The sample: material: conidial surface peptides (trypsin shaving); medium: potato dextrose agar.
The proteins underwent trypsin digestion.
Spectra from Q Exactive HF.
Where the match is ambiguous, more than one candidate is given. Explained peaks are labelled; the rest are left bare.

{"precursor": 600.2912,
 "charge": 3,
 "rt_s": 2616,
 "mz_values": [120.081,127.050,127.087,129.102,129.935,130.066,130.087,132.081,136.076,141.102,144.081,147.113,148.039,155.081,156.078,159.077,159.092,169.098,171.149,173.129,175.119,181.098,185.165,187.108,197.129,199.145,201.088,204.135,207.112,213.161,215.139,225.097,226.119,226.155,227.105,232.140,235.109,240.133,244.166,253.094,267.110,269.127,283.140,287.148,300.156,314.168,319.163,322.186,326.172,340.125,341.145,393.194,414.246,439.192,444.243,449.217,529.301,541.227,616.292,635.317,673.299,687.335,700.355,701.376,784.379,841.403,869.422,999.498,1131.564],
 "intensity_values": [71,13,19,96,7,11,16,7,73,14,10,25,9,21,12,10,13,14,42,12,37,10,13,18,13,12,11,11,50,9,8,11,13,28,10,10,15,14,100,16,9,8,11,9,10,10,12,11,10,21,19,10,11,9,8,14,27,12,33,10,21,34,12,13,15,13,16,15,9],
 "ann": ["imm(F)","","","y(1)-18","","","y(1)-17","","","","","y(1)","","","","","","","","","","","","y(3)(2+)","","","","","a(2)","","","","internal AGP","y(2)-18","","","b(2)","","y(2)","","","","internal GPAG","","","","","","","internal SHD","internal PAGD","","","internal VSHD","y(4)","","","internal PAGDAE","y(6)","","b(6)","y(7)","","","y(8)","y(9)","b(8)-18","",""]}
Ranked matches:
- SFVSHDLTAGPAGDAEPK (prob. 99%)
Elemental formula: C78H119N21O28
Monoisotopic mass: 1797.8533 Da
Measured neutral mass: 1797.852 Da